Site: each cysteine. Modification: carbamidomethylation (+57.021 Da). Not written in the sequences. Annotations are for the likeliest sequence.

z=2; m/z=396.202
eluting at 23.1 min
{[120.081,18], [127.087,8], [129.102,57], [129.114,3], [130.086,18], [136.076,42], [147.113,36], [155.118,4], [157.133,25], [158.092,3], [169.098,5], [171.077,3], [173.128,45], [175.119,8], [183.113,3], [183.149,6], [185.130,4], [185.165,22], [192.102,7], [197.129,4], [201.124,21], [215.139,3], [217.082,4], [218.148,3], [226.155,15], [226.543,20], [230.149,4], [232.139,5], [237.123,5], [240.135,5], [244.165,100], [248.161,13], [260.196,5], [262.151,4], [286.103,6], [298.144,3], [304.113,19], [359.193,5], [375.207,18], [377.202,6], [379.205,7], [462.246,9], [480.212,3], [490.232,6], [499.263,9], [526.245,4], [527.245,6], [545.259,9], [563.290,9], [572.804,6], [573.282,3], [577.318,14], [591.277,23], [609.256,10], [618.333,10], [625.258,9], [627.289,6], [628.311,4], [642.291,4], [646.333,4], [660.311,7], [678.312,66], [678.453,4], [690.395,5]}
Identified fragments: {"147.113": "y(1)", "244.165": "y(2)", "375.207": "y(3)", "490.232": "y(4)", "591.277": "y(5)", "678.312": "y(6)", "201.124": "b(2)", "129.102": "y(1)-18", "130.086": "y(1)-17", "226.155": "y(2)-18", "183.113": "b(2)-18", "173.128": "a(2)", "217.082": "int. TD", "286.103": "int. STD-18", "304.113": "int. STD"}
Candidate peptides:
1. ISTDMPK (0.99)
Formula: C33H58N8O12S
Share of listed intensity explained: 53%
Cleavages seen: 6 of 6
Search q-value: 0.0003
Protein match: ClpP class periplasmic serine protease (Ferpe_1168, H9UCM2)
Protein's organism: Fervidobacterium pennivorans
Order taken from the database: none

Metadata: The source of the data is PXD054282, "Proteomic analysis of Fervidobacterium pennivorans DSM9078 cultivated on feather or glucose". Sample organism: Fervidobacterium pennivorans DSM 9078. Sample conditions: strain: DSM 9078; genome: CP003260. Enzyme: trypsin. Spectrometer: Orbitrap Exploris 480.